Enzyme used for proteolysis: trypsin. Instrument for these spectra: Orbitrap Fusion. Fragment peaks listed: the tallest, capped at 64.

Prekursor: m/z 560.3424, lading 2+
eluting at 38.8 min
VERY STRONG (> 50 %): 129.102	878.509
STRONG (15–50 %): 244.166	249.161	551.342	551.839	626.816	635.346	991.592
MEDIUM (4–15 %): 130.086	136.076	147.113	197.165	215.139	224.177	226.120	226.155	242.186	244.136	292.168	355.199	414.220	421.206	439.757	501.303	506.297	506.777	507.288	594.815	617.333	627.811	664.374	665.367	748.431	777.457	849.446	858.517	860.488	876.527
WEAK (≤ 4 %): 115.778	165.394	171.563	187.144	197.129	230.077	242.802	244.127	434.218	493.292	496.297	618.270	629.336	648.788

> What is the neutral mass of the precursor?
The m/z less the proton mass (1.00728), all multiplied by 2, is 1118.670 Da.

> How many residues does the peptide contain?
9 residues long.

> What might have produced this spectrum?
KITIYKEPK (secure)

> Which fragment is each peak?
147.11 y1 | 244.17 y2 | 501.30 y4 | 664.37 y5 | 777.46 y6 | 878.51 y7 | 439.76 y7^2+ | 991.59 y8 | 496.30 y8^2+ | 242.19 b2 | 876.53 b7 | 129.10 y1-H2O | 130.09 y1-NH3 | 226.16 y2-H2O | 355.20 y3-H2O | 860.49 y7-H2O | 224.18 b2-H2O | 858.52 b7-H2O | 551.34 precursor-H2O^2+ | 551.84 precursor-NH3^2+ | 187.14 internal-IT-CO | 197.13 internal-IT-H2O | 215.14 internal-IT | 292.17 internal-YK | 136.08 immonium Y

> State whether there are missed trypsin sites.
Missed cleavage count: 2; located after K1 and K6.

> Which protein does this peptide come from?
Glyceraldehyde-3-phosphate dehydrogenase (gap, A0A3E2VDK0, Enterocloster citroniae), residues 78 to 86 (shared; other genes: 2).